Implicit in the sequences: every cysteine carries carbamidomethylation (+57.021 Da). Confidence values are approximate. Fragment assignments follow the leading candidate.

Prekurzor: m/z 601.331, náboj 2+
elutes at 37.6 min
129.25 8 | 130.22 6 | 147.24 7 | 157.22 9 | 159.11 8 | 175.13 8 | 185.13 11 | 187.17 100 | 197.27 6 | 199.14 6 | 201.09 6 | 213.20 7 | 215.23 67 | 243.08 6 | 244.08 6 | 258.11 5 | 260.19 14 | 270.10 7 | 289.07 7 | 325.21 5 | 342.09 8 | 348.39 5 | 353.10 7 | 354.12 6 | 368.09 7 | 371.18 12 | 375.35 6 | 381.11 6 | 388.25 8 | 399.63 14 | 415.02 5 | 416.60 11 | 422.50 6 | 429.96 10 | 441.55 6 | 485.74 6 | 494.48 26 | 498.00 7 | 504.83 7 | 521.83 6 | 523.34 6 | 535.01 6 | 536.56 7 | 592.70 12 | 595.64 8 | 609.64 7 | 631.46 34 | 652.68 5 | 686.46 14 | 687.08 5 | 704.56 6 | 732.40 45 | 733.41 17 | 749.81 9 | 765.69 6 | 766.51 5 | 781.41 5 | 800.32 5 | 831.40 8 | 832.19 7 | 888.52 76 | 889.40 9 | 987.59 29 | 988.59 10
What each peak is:
ion	m/z
y1+	175.13
y2+	289.07
y3+	388.25
y5+	631.46
y6+	732.40
y7+	831.40
y7++	416.60
y8+	888.52
y9+	987.59
y9++	494.48
b2+	215.23
b4+	371.18
y1-H2O+	157.22
b2-H2O+	197.27
a2+	187.17
precursor-H2O++	592.70
y6+ M+1	733.41
y8+ M+1	889.40
y9+ M+1	988.59
Sequence: TLVGVTNEVNR
How sure: high
Chemical formula: C50H88N16O18; Calculated mass: 1200.6463 Da; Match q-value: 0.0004; Neutral mass: 1200.647 Da

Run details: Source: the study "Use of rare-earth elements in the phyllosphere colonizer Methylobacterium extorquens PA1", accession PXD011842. organism=Methylorubrum extorquens PA1. Digested with trypsin. Acquired on Orbitrap Fusion with HCD. Low-resolution MS/MS; allow 0.5 m/z on fragment masses.